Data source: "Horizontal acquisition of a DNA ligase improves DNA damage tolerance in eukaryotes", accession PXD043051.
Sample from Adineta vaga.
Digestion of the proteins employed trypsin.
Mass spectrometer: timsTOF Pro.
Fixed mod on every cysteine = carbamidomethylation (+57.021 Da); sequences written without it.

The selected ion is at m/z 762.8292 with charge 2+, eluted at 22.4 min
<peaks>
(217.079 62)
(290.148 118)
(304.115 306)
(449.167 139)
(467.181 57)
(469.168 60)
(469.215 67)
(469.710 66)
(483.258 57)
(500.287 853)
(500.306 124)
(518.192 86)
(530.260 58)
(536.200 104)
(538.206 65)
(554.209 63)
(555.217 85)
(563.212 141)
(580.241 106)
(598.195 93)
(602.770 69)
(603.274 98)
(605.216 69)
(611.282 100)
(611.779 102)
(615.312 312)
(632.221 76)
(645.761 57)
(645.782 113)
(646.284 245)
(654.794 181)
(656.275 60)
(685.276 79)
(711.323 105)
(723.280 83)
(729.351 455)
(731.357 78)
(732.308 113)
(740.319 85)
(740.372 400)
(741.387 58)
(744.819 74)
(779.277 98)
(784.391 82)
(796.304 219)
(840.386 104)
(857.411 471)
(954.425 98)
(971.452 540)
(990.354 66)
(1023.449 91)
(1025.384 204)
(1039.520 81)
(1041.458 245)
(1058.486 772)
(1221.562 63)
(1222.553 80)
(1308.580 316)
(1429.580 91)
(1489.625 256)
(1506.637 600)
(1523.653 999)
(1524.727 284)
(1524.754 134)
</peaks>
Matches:
#1 SESYSNQNDPIDR (very strong)
Error: -3.3 ppm
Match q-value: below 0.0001
Peak labels: 217.08 (b2); 290.15 (y2); 304.12 (b3); 449.17 (b4-H2O); 467.18 (b4); 483.26 (y4-NH3); 500.29 (y4); 536.20 (b5-H2O); 554.21 (b5); 602.77 (y10-NH3++); 603.27 (y10-NH3++ 13C); 611.28 (y10++); 611.78 (y10++ 13C); 615.31 (y5); 645.78 (y11-H2O++); 646.28 (y11-NH3++); 654.79 (y11++); 729.35 (y6); 779.28 (b7-NH3); 796.30 (b7); 840.39 (y7-NH3); 857.41 (y7); 954.43 (y8-NH3); 971.45 (y8); 1025.38 (b9); 1041.46 (y9-NH3); 1058.49 (y9); 1221.56 (y10); 1308.58 (y11)